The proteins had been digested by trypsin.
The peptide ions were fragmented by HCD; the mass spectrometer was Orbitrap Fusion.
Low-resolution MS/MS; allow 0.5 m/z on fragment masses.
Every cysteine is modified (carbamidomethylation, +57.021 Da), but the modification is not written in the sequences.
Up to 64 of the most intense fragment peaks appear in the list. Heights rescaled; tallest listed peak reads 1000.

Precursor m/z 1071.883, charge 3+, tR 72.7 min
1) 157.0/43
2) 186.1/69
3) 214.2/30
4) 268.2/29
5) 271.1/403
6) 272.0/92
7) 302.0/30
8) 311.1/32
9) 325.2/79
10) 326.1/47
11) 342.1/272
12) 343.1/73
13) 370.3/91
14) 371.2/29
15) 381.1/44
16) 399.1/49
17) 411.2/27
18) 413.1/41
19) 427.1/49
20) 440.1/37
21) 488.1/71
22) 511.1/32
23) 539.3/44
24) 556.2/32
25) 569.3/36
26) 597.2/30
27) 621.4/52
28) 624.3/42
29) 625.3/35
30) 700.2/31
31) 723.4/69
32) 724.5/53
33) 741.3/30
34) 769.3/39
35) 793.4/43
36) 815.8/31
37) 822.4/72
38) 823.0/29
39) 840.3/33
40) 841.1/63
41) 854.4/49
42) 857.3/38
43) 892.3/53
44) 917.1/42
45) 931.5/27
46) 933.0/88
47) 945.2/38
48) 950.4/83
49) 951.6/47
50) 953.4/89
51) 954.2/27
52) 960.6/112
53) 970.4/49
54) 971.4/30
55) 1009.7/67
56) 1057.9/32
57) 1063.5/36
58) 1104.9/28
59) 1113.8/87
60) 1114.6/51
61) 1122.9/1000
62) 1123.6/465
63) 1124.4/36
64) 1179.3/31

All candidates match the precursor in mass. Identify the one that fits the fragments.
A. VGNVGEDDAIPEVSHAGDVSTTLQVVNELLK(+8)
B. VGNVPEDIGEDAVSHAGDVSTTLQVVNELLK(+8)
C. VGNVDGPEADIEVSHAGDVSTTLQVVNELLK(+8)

A, peptide VGNVGEDDAIPEVSHAGDVSTTLQVVNELLK(+8).

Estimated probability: 0.99
Fragment assignments: 157.0 = b2 | 268.2 = y2 | 271.1 = b3 | 342.1 = a4 | 370.3 = b4 | 371.2 = b4 M+1 | 381.1 = y3 | 427.1 = b5 | 556.2 = b6 | 624.3 = y5 | 723.4 = y6 | 822.4 = y7 | 840.3 = b9-17 | 857.3 = b9 | 931.5 = b19(2+) | 950.4 = y8 | 951.6 = y8 M+1 | 953.4 = b10-17 | 954.2 = b10-17 M+1 | 970.4 = b10 | 971.4 = b10 M+1 | 1009.7 = y19(2+) | 1063.5 = y9 | 1113.8 = y21-18(2+) or y21-17(2+) | 1122.9 = y21(2+) | 1123.6 = b23-18(2+)